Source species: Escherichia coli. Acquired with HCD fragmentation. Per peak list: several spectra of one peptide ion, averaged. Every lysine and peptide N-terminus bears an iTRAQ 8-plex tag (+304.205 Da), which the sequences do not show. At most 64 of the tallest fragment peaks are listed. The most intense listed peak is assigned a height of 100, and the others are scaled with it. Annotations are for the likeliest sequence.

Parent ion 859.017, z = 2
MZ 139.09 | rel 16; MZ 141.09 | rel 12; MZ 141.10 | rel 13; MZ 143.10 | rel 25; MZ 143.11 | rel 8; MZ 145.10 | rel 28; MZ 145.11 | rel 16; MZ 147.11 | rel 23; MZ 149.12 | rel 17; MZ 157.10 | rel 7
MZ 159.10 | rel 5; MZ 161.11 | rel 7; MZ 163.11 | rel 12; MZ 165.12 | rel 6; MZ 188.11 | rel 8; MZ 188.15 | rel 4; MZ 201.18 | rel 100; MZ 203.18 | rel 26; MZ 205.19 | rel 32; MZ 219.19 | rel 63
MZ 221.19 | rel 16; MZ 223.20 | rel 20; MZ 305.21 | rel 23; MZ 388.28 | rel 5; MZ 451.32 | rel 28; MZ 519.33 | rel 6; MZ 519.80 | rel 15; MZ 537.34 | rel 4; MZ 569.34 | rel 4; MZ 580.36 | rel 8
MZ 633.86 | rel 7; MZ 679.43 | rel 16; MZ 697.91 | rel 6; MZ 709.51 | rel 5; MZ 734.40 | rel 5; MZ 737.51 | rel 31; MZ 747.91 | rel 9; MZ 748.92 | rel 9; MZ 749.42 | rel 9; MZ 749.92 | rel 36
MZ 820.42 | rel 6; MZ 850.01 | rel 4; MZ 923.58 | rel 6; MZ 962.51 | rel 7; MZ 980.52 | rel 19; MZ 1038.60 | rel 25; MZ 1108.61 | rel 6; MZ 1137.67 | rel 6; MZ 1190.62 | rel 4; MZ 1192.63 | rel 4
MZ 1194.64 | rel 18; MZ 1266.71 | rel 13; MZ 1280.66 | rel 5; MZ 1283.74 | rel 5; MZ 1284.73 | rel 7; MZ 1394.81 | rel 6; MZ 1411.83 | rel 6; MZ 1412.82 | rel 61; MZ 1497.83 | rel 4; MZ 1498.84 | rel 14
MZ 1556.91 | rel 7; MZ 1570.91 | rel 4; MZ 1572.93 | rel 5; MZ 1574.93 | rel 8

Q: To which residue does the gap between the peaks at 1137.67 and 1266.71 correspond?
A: A residue mass of 129.04, that of glutamate (E), matches the observed gap of 129.04.

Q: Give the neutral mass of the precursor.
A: Multiplying (m/z − 1.00728) by 2 gives a neutral mass of 1716.019 Da.

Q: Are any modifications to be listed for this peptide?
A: No modifications to list.

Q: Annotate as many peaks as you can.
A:
- 305.21: cleaved tag
- 451.32: y1
- 519.80: b4^2
- 569.34: b5^2
- 580.36: y2
- 633.86: b6^2
- 679.43: y3
- 709.51: a1
- 737.51: b1
- 850.01: parent-18^2
- 962.51: y6-18
- 980.52: y6
- 1038.60: b4
- 1137.67: b5
- 1266.71: b6

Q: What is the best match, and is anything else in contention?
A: KGEDVEK
Posterior probability: 99%
Alternative assignments: none in contention

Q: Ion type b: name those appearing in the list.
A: b1, b4, b5 and b6.

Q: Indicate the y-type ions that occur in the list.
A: y1, y2, y3 and y6.

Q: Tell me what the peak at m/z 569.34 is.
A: You are looking at b5^2 at m/z 569.34, which corresponds to the first 5 residues (KGEDV), charge 2+.

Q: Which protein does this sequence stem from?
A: Small ribosomal subunit protein uS3 (rpsC, P0A7V3), residues 80 to 86.